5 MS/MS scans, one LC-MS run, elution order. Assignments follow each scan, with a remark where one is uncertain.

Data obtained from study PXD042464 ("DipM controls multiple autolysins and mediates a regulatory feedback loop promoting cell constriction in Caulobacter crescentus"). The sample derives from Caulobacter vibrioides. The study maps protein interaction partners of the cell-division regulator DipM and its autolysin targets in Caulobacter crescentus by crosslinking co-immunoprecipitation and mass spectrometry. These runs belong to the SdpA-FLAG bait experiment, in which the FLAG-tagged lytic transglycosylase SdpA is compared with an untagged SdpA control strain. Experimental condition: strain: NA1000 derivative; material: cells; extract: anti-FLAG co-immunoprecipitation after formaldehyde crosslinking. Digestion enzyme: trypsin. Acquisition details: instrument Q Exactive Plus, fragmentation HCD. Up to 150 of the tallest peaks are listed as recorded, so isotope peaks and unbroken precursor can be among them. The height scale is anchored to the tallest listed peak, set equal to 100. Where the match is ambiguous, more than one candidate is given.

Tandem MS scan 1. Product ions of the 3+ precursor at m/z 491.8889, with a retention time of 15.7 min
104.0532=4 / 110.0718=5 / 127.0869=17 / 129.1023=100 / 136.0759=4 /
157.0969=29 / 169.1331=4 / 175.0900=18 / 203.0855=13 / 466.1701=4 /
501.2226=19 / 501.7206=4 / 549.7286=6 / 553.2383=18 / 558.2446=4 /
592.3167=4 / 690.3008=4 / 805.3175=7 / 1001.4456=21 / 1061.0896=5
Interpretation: GVAMNPVDHPHGGGE
ID confidence: 90%
Close rivals: nothing close
Error: -1.2 ppm
Ion assignments: 104.0532 Imm-M | 110.0718 Imm-H | 129.1023 a2 | 157.0969 b2 | 175.0900 internal AM-CO | 203.0855 internal AM | 501.2226 y10++ | 501.7206 y10++ M+1 | 549.7286 y11-NH3++ | 553.2383 y6 | 558.2446 y11++ | 690.3008 y7 | 805.3175 y8 | 1001.4456 y10

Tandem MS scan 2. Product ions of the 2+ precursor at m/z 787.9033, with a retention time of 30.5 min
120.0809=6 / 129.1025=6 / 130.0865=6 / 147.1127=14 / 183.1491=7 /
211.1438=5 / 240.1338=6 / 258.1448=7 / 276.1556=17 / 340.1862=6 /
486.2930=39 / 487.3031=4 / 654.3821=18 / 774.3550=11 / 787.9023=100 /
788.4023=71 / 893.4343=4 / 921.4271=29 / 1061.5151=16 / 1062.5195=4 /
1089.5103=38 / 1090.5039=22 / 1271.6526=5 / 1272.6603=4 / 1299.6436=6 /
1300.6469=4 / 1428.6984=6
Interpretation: (+57.02)-C(+57.02)KVNSGAFPAPIEK
ID confidence: 25%
Close rivals: C(+57.02)K(+57.02)VNSGAFPAPIEK (confidence 10%)
Ion assignments (top candidate): 120.0809 Imm-F | 129.1025 y1-H2O | 130.0865 y1-NH3 | 147.1127 y1 | 183.1491 internal PI-CO | 211.1438 internal PI | 258.1448 y2-H2O | 276.1556 y2 | 340.1862 internal PIE | 486.2930 y4 | 654.3821 y6 | 774.3550 b7 | 787.9023 prec++ | 788.4023 prec++ M+1 | 893.4343 a8 | 921.4271 b8 | 1061.5151 a10 | 1062.5195 a10 M+1 | 1089.5103 b10 | 1090.5039 b10 M+1 | 1271.6526 a12 | 1272.6603 a12 M+1 | 1299.6436 b12 | 1300.6469 b12 M+1 | 1428.6984 b13

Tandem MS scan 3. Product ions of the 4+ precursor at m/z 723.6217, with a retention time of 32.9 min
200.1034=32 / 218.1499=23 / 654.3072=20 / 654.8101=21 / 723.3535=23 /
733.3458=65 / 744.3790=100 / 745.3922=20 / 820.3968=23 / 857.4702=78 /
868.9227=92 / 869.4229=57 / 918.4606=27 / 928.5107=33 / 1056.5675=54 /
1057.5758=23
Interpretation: KVTTNAEIAQVGTISAN(+0.98)GDKEVGEM(+15.99)IAK
ID confidence: 80%
Close rivals: nothing close
Ion assignments: 200.1034 internal AQ | 218.1499 y2 | 654.3072 y12++ | 654.8101 y12++ M+1 | 733.3458 y14++ | 745.3922 y7-H2O | 857.4702 b8 | 868.9227 y17++ | 869.4229 y17++ M+1 | 918.4606 y18++ | 928.5107 b9 | 1056.5675 b10 | 1057.5758 b10 M+1

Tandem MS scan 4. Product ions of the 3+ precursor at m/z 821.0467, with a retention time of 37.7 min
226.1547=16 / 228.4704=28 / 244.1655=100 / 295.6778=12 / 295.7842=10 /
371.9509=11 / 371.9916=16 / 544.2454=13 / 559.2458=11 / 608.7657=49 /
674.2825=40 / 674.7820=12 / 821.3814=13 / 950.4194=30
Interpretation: TREGN(+0.98)DLYHEMIESNVNVDPK
ID confidence: 85%
Close rivals: nothing close
Error: -1.8 ppm
Ion assignments: 226.1547 y2-H2O | 244.1655 y2 | 544.2454 b9++ | 559.2458 b5 | 608.7657 b10++ | 674.2825 b6 | 950.4194 b8

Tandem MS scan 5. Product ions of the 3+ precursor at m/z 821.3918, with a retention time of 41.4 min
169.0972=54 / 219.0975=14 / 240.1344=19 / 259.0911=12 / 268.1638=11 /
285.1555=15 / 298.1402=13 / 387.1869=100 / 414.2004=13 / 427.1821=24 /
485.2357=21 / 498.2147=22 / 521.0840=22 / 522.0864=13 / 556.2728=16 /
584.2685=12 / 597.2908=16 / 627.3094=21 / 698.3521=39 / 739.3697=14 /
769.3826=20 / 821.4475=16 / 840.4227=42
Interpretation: AAAAEAAAAAAAAPAVEEAPAEEAPAAE
ID confidence: 90%
Close rivals: nothing close
Error: -3.0 ppm
Ion assignments: 169.0972 internal AP | 219.0975 y2 | 240.1344 internal AAP | 259.0911 internal EE | 268.1638 internal PAV | 285.1555 b4 | 298.1402 internal EAP | 387.1869 y4 | 414.2004 b5 | 427.1821 internal EEAP | 485.2357 b6 | 556.2728 b7 | 597.2908 internal PAVEEA | 627.3094 b8 | 698.3521 b9 | 769.3826 b10 | 840.4227 b11